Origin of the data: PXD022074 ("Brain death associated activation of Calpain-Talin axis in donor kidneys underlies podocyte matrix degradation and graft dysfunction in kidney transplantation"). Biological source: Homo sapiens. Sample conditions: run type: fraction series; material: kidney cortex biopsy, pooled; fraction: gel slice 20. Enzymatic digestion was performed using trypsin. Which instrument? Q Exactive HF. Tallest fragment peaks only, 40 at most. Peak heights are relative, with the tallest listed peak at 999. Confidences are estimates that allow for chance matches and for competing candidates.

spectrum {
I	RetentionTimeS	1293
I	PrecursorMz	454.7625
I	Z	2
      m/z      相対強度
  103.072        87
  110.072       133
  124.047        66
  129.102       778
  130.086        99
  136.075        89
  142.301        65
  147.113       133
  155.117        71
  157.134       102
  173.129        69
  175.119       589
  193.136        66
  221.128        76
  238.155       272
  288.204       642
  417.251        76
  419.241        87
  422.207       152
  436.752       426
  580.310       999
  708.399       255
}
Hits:
1. SLKYIER: 70%
2. KSIYEIR: 10%
3. another sequence or form: 20%
Labelled peaks, assuming the first:
| m/z | ion |
|---|---|
| 136.075 | Y immonium |
| 173.129 | a(2) |
| 175.119 | y(1) |
| 417.251 | y(3) |
| 580.310 | y(4) |
| 708.399 | y(5) |